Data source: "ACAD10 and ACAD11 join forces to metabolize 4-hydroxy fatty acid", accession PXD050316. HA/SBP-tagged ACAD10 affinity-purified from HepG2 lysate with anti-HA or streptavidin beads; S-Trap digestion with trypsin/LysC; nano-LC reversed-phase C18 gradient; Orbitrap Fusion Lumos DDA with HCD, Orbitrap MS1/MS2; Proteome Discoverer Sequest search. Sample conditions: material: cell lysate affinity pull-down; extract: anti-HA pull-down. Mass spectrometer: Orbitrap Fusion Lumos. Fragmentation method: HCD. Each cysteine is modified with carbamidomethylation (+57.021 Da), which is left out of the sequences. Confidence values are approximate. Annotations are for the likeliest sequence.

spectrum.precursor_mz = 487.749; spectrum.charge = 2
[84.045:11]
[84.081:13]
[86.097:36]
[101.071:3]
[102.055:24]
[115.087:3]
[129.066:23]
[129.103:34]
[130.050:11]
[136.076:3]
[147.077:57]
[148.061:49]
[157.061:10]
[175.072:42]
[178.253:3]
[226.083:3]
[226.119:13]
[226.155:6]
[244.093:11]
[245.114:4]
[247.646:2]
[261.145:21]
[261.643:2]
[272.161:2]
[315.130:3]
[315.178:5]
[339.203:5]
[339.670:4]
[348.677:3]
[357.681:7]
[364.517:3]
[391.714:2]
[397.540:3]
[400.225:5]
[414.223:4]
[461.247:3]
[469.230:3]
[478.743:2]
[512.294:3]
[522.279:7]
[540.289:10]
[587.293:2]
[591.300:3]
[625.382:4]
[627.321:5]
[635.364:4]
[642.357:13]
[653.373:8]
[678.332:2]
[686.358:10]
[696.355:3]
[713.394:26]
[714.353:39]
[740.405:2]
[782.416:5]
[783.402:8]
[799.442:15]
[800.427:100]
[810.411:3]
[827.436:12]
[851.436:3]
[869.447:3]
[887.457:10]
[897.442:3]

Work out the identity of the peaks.
148.06 is y1+ +E, 261.15 is y2+ +L, 642.36 is y5+ +RPQ, 713.39 is y6+ +A, 800.43 is y7+ +S, 887.46 is y8+ +S, 175.07 is b2+ +SS, 714.35 is b7+, 357.68 is b7++, 827.44 is b8+ +L, 414.22 is b8++, 130.05 is y1-H2O+, 469.23 is y4-NH3+, 782.42 is y7-H2O+, 783.40 is y7-NH3+, 391.71 is y7-H2O++, 869.45 is y8-H2O+, 157.06 is b2-H2O+, 244.09 is b3-H2O+, 315.13 is b4-H2O+, 348.68 is b7-H2O++, 810.41 is b8-NH3+, 147.08 is a2+, 686.36 is a7+, 799.44 is a8+, 478.74 is parent-H2O++, 226.12 is internal PQ, 315.18 is internal SAR, 339.20 is internal PQL, 84.05 is E-H2O immonium, 86.10 is L/I immonium, 101.07 is Q immonium, 102.06 is E immonium

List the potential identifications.
SSSARPQLE (confidence 99%)

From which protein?
Growth/differentiation factor 15 (GDF15, Q99988), residues 173 to 181.

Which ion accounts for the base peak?
m/z 800.427 is identified as y7+, representing the last 7 residues (SARPQLE), charge 1+.

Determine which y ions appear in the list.
y1, y2, y5, y6, y7 and y8.